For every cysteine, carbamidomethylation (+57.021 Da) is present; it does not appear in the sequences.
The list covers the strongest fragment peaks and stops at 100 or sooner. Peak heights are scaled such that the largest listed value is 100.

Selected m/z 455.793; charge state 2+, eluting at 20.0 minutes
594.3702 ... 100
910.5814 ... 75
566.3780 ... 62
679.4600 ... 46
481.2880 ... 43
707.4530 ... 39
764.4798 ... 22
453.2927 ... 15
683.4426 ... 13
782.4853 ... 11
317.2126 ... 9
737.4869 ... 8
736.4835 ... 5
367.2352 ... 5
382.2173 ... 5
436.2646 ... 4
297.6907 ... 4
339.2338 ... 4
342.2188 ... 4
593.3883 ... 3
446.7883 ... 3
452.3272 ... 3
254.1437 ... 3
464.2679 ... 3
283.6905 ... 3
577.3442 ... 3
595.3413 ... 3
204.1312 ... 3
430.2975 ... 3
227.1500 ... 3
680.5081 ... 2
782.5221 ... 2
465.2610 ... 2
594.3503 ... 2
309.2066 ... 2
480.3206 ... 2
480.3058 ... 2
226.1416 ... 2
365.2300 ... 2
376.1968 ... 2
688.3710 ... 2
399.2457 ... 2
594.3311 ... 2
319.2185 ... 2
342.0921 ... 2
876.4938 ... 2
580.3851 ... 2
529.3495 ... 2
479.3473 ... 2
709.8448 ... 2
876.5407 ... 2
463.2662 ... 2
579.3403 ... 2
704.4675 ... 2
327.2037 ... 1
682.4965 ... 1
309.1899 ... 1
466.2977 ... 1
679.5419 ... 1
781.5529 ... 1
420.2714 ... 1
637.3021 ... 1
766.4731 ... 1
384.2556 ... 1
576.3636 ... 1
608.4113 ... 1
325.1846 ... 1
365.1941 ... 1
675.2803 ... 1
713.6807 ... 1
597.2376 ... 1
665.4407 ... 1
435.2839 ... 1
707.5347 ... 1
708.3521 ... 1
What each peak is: 204.13 y_2, 297.69 b_6 2+, 317.21 y_3, 365.19 b_4-NH3, 367.24 int PGVI, 382.22 b_4, 420.27 y_8 2+, 430.30 y_4, 446.79 p-H2O 2+, 453.29 a_5, 464.27 b_5-NH3, 481.29 b_5, 566.38 a_6, 576.36 b_6-H2O, 577.34 b_6-NH3, 594.37 b_6, 679.46 a_7, 683.44 y_7, 707.45 b_7, 736.48 a_8, 764.48 b_8, 910.58 p
First choice: ARPGVIIGK, confident
PTMs: none | Chemical formula: C41H75N13O10 | Calculated monoisotopic mass: 909.5760 Da | Bond coverage: 7 of 8 | From protein: Small ribosomal subunit protein uS3 (rpsC, B8H4E0) | Position in protein: 71-79 | Organism: Caulobacter vibrioides | Cleavage: one end was not made by the enzyme

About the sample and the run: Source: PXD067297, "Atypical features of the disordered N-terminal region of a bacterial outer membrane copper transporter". The analysed material came from Caulobacter vibrioides NA1000. Sample conditions: strain: NA1000; medium: PYE. Proteins were proteolysed with trypsin. These spectra were measured on timsTOF Pro.